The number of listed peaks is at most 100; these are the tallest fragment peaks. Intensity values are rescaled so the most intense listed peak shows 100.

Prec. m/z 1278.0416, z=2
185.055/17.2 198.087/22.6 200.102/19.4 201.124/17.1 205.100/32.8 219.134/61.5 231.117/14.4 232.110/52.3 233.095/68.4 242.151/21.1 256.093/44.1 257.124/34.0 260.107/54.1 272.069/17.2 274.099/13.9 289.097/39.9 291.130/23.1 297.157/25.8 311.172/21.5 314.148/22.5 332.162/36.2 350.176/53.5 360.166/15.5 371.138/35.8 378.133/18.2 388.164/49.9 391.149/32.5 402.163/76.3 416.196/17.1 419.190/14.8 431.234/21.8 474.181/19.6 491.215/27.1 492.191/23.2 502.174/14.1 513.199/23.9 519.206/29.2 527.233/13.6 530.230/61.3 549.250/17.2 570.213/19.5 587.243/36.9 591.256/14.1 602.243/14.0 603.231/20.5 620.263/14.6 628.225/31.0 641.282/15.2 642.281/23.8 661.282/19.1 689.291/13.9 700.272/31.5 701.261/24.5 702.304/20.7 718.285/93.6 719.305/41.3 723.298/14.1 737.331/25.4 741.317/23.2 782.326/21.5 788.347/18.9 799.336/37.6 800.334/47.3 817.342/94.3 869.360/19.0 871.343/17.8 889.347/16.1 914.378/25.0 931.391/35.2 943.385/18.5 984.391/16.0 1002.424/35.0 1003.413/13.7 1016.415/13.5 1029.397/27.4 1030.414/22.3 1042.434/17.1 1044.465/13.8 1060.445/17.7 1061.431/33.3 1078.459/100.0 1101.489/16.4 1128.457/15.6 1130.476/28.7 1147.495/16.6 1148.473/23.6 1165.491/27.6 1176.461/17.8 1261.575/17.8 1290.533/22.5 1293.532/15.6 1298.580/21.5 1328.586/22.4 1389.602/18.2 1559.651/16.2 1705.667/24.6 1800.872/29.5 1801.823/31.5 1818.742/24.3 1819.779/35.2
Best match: DSAQQGMVNFSYDDFIQC(+57.02)VMTV
Reliability: 0.99
Other candidates: none
PTMs: carbamidomethylation on C18 | Calculated monoisotopic mass: 2554.0814 Da | Bonds covered: 13 of 21 | Protein: Sorcin (SRI, P05044) | Protein positions: 177-198 | Neutral mass: 2554.069 Da | Residues the ladder does not order: D1-A3, Y12-F15, Q17-V19, T21-V22
Fragment assignments:
b2-H2O: 185.055
int. AQ: 200.102
y2-H2O: 201.124
int. MT-CO: 205.100
y2: 219.134
int. MV: 231.117
int. C(+57.02)V-CO: 232.110
int. MT: 233.095
int. IQ: 242.151
b3-H2O: 256.093
int. QQ: 257.124
int. C(+57.02)V: 260.107
b3: 274.099
int. QC(+57.02): 289.097
y3-H2O: 332.162
y3: 350.176
int. QC(+57.02)V: 388.164
int. C(+57.02)VM: 391.149
b4: 402.163
int. QGMV: 416.196
y4-H2O: 431.234
int. DDFI: 491.215
int. C(+57.02)VMT: 492.191
b5-NH3: 513.199
int. QC(+57.02)VM: 519.206
b5: 530.230
int. FIQC(+57.02): 549.250
b6-NH3: 570.213
b6: 587.243
y5-H2O: 591.256
b7-H2O: 700.272
b7-NH3: 701.261
b7: 718.285
y6: 737.331
b8-H2O: 799.336
b8-NH3: 800.334
b8: 817.342
b9-NH3: 914.378
b9: 931.391
b10-H2O: 1060.445
b10-NH3: 1061.431
b10: 1078.459
b11-H2O: 1147.495
b11-NH3: 1148.473
b11: 1165.491
b15: 1705.667
b16: 1818.742
y15-H2O: 1819.779

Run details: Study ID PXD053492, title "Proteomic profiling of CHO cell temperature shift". Species sampled: Cricetulus griseus. The sample: strain: CHO-K1 (monoclonal antibody producing); material: cells; medium: SFM-II; treatment: 37 °C (no shift). Proteolytic enzyme: trypsin. Acquisition: HCD on Orbitrap Eclipse.